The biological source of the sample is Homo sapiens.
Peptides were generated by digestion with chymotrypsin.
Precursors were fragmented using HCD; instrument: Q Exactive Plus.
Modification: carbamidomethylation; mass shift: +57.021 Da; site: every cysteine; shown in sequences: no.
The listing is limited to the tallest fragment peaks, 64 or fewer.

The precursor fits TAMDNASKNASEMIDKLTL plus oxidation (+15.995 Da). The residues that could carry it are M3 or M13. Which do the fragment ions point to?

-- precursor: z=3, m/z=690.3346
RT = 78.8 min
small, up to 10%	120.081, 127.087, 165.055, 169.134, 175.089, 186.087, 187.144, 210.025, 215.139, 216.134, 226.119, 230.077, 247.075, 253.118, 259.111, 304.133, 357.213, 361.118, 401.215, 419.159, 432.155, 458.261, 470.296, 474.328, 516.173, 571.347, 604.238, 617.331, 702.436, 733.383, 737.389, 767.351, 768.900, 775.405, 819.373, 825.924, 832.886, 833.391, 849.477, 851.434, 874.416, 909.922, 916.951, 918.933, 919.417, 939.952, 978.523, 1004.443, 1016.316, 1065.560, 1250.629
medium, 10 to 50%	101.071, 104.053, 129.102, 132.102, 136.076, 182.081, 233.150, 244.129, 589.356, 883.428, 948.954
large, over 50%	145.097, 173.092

The modified site is M13, giving TAMDNASKNASEM[Oxidation]IDKLTL. Supporting ion data: b4 at 419.159, y7 at 849.477 and y16^2 at 883.428. Fit: M13, not M3.

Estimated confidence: 99%
Peak labels:
104.053,immonium M
132.102,y1
145.097,a2
173.092,b2
186.087,int(NA)
215.139,y2-H2O
216.134,int(SK)
230.077,int(DN)
233.150,y2
244.129,int(DK)
247.075,int(MD)
304.133,b3
357.213,int(IDK)
361.118,int(MDN)
401.215,int(NASK)
419.159,b4
432.155,int(AMDN)
458.261,int(DKLT)
470.296,int(IDKL)
474.328,y4
516.173,b5-NH3
571.347,y5-H2O
589.356,y5
604.238,b6
702.436,y6
733.383,y13^2
768.900,y14^2
819.373,b8
825.924,y15^2
849.477,y7
851.434,y16-CH4SO^2
883.428,y16^2
909.922,b17-H2O^2
918.933,b17^2
939.952,y17-H2O^2
948.954,y17^2
978.523,y8
1004.443,b10
1065.560,y9
1250.629,y11